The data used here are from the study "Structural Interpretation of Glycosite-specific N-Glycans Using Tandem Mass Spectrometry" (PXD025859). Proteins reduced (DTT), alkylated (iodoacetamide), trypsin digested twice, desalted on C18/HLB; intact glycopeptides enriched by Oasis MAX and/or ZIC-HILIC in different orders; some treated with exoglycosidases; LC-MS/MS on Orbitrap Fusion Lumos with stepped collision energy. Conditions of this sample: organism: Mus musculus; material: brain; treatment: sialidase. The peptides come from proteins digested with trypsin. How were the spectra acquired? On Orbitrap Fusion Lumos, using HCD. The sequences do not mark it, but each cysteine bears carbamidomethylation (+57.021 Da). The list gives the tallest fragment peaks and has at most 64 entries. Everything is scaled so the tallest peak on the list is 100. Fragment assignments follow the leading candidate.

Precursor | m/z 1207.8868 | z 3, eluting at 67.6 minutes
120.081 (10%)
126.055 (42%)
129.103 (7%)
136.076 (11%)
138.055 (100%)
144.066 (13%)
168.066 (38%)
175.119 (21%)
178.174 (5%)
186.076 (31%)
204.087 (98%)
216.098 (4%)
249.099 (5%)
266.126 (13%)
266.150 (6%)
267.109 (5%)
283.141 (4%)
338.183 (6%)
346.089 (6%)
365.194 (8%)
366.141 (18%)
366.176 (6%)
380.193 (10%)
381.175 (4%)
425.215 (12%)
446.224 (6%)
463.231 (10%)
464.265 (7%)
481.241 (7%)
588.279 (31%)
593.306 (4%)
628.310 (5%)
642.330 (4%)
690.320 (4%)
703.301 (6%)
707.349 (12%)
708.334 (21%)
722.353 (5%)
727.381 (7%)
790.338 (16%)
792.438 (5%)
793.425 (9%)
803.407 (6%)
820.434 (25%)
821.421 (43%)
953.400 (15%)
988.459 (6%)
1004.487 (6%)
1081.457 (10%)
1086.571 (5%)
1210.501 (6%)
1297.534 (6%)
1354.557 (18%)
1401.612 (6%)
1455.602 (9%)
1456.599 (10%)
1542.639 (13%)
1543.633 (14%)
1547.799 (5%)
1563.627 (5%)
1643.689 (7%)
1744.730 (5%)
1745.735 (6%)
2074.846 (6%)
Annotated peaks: y(1) at 175.119; y(2) at 338.183; y(3) at 425.215; y(4) at 588.279; y(5) at 703.301; y(6) at 790.338; y(7) at 953.400; y(8) at 1081.457; y(9) at 1210.501; y(10) at 1297.534; y(11) at 1354.557; y(12) at 1455.602; y(13) at 1542.639; y(14) at 1643.689; y(15) at 1744.730; y(19) at 2074.846; b(2) at 266.126; b(3) at 365.194; b(4) at 464.265; b(5) at 593.306; b(6) at 708.334; b(7) at 821.421; b(10) at 1086.571; b(14) at 1547.799; b(2)-17 at 249.099; b(6)-18 at 690.320; b(7)-18 at 803.407; b(12)-18(2+) at 642.330; a(7) at 793.425; int GTG at 216.098; int PPA at 266.150; int PAN at 283.141; int PPAN at 380.193; int PPANT at 481.241; int PPANTF at 628.310; F immonium at 120.081; Y immonium at 136.076; y(12) M+1 at 1456.599; y(13) M+1 at 1543.633; y(15) M+1 at 1745.735
Proposed peptide: HQVVQ(deam)DLPPANTFVGTGDTTSTGSEQYSDYSYR, probability 98%
PTMs: deamidation on Q5
Calculated mass: 3620.6179 Da
Precursor mass error: +5.7 ppm
Intensity explained: 47%
Measured neutral mass: 3620.639 Da
Residues the ladder does not order: H1-Q2, P8-A10, N11-V14, G15-D18